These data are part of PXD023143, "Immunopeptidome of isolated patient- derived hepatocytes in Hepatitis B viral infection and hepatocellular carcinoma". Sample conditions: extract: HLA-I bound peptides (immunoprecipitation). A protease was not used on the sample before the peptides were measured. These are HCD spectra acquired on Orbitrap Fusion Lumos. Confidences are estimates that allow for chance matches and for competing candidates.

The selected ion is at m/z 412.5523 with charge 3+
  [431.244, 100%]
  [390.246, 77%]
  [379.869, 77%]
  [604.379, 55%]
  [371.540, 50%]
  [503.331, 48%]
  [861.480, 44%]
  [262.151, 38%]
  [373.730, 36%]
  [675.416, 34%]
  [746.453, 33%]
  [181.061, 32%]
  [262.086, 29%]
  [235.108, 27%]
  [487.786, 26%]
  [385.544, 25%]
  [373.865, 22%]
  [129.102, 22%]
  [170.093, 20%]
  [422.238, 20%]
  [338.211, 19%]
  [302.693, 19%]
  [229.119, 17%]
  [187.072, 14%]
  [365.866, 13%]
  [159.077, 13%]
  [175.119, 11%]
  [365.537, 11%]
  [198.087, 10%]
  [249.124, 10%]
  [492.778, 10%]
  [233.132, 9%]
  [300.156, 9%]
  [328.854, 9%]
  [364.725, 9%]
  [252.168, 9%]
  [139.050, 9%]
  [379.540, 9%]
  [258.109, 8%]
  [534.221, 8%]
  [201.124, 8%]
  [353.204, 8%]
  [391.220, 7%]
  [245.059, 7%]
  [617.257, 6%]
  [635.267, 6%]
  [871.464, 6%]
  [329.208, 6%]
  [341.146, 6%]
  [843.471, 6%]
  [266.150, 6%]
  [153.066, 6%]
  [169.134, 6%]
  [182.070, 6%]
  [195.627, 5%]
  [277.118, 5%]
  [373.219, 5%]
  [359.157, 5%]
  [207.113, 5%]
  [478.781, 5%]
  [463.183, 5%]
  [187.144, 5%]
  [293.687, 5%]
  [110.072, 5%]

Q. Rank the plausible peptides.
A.
  NM(+15.99)IDAATLKSR - 0.99

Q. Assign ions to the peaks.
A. [(159.077, "internal-DA-CO"), (175.119, "y1"), (187.072, "internal-DA"), (195.627, "y3++"), (198.087, "b2-CH4SO"), (201.124, "internal-ID-CO"), (229.119, "internal-ID"), (245.059, "b2-NH3"), (252.168, "y4++"), (258.109, "internal-DAA"), (262.086, "b2"), (262.151, "y2"), (293.687, "y5-H2O++"), (300.156, "internal-IDA"), (302.693, "y5++"), (329.208, "y6-H2O++"), (338.211, "y6++"), (359.157, "internal-DAAT"), (364.725, "y7-H2O++"), (373.219, "y3-NH3"), (373.730, "y7++"), (390.246, "y3"), (391.220, "precursor-CH4SO+++"), (422.238, "y8-H2O++"), (431.244, "y8++"), (478.781, "y9-H2O++"), (487.786, "y9++"), (503.331, "y4"), (604.379, "y5"), (675.416, "y6"), (746.453, "y7"), (843.471, "y8-H2O"), (861.480, "y8")]

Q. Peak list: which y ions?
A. y1, y2, y3, y4, y5, y6, y7, y8 and y9.

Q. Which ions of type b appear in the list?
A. b2.

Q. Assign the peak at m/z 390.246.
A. m/z 390.246: y3, the last 3 residues (KSR), charge 1+.

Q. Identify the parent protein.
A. Fibrinogen gamma chain (FGG, P02679), residues 103 to 113.